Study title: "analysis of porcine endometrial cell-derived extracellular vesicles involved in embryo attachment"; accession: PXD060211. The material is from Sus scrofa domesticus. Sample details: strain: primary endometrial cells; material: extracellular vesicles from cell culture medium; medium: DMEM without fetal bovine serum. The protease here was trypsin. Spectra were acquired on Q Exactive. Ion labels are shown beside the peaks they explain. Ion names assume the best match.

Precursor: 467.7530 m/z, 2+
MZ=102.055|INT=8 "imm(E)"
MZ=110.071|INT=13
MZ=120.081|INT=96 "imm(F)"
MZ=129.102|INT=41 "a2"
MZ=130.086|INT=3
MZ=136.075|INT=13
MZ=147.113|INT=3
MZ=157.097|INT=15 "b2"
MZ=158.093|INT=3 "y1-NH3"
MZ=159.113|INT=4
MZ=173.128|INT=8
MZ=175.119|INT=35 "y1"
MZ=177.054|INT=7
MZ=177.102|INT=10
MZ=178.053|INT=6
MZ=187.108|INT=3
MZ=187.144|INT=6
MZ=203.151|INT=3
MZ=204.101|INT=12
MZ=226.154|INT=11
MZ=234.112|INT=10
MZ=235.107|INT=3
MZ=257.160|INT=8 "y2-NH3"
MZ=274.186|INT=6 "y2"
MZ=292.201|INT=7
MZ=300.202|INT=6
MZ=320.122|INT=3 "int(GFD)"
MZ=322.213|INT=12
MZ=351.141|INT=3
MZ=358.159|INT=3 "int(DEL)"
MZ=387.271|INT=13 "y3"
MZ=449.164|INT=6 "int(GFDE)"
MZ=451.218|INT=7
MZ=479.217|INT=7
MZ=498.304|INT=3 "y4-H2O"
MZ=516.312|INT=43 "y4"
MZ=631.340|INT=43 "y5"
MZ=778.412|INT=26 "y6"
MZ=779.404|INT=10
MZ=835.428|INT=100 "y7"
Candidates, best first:
1) VGFDELVR	confident
Elemental formula: C42H67N11O13
Calculated monoisotopic mass: 933.4920 Da
Precursor error: -0.6 ppm
Explained intensity: 73%
Backbone bonds with an ion: 7 of 7
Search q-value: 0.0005
Measured neutral mass: 933.491 Da
Residues the ladder does not order: none